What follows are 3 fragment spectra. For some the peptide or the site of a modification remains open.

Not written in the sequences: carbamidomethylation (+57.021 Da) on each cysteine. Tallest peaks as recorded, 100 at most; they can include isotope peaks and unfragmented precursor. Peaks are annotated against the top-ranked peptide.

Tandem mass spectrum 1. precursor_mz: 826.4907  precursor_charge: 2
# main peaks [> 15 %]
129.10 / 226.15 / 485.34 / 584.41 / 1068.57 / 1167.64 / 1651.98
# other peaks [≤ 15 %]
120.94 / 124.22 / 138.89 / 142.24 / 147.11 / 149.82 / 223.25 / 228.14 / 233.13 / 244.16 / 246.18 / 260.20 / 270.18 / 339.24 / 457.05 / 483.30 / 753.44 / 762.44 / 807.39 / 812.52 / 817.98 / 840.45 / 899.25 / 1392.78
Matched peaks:
- 147.11: y(1)
- 260.20: y(2)
- 485.34: y(4)
- 584.41: y(5)
- 812.52: y(7)
- 228.14: b(2)
- 483.30: b(4)
- 840.45: b(7)
- 1068.57: b(9)
- 1167.64: b(10)
- 1392.78: b(12)
- 753.44: b(13)++
- 129.10: y(1)-H2O
- 817.98: parent-NH3++
- 1651.98: parent
- 226.15: PK internal
- 339.24: PKI internal
Interpretation: QVVRIEDIDVPKIK
ID confidence: 99%
Next best: none in contention
Elemental formula: C74H130N20O22 | Backbone bonds with an ion: 7 of 13 | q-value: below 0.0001

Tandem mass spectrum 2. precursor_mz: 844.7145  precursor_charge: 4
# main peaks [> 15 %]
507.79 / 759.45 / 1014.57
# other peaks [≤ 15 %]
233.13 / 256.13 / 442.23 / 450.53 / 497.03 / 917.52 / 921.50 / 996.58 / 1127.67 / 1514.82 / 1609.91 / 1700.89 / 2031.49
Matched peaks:
- 759.45: y(6)
- 917.52: y(8)
- 1014.57: y(9)
- 507.79: y(9)++
- 1127.67: y(10)
- 1514.82: b(14)
- 921.50: b(17)++
- 996.58: y(9)-H2O
- 1609.91: b(15)-H2O
- 256.13: PGT internal
Interpretation: KKLLQDEAFLADAAIVDPYFLPGTPFNILR
ID confidence: 60%
Next best: none in contention

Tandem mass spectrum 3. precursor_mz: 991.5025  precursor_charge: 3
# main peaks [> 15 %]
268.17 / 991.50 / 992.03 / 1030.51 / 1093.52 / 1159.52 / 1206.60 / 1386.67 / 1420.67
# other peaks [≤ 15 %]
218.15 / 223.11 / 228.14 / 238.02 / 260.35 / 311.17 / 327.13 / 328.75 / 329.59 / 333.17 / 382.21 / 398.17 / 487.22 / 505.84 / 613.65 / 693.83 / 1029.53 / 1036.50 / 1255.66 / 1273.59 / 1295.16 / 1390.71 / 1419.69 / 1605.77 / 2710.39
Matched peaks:
- 218.15: y(2)
- 333.17: y(3)
- 1036.50: y(10)
- 1093.52: y(11)
- 1206.60: y(12)
- 1390.71: y(14)
- 1159.52: b(11)
- 1386.67: b(13)
- 693.83: b(13)++
- 991.50: parent+++
- 228.14: IN internal
- 268.17: PVA internal
- 311.17: NPV internal
- 382.21: NPVA internal
Interpretation: MAGEKEAELAEINPVAILGDGSM(ox)LALDAK
ID confidence: 90%
Next best: none in contention
Elemental formula: C127H214N32O45S2 | Backbone bonds with an ion: 8 of 28 | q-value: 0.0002

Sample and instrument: Organism: Nitrososphaera viennensis EN76. Biomass filtered, bead-beating lysis, TRIzol protein extraction, methanol/acetone wash, in-solution Lys-C/trypsin digestion, desalting; 0.5 µg peptides on EASY-Spray C18, label-free DDA HCD on Q Exactive Plus. Proteins were cut into peptides with trypsin. Measured on Q Exactive Plus. Fragment m/z values are singly charged equivalents where a charge could be assigned, and as recorded otherwise.